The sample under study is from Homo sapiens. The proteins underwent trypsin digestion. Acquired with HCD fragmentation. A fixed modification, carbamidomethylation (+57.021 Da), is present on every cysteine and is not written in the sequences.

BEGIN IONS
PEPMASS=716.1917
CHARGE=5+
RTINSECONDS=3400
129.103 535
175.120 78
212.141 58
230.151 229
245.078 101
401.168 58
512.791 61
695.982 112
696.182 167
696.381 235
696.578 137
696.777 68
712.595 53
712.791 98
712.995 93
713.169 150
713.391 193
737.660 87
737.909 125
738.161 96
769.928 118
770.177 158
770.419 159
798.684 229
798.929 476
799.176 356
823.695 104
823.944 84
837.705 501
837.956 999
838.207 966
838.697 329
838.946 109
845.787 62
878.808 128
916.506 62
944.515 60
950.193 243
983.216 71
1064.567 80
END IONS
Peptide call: TKGVDEVTIVNILTNRSNAQRQDIAFAYQRR (confidence 0.90)
Calculated mass: 3575.8921 Da; Share of listed intensity explained: 24%; Backbone bonds with an ion: 10 of 30; Organism: Homo sapiens; Measured neutral mass: 3575.922 Da
Assignments:
- y24(3+), 950.193
- y30(5+)+2i, 696.381
- b2, 230.151
- y30(5+)+i, 696.182
- y30(5+)+3i, 696.578
- y22(3+), 878.808
- y30(5+), 695.982
- precursor-NH3(5+), 712.791
- precursor-NH3(5+)+i, 712.995
- y27(3+), 1064.567
- y1, 175.120
- y25(3+), 983.216
- y23(3+), 916.506
- y21(3+), 845.787
- y8(2+), 512.791
- b2-H2O, 212.141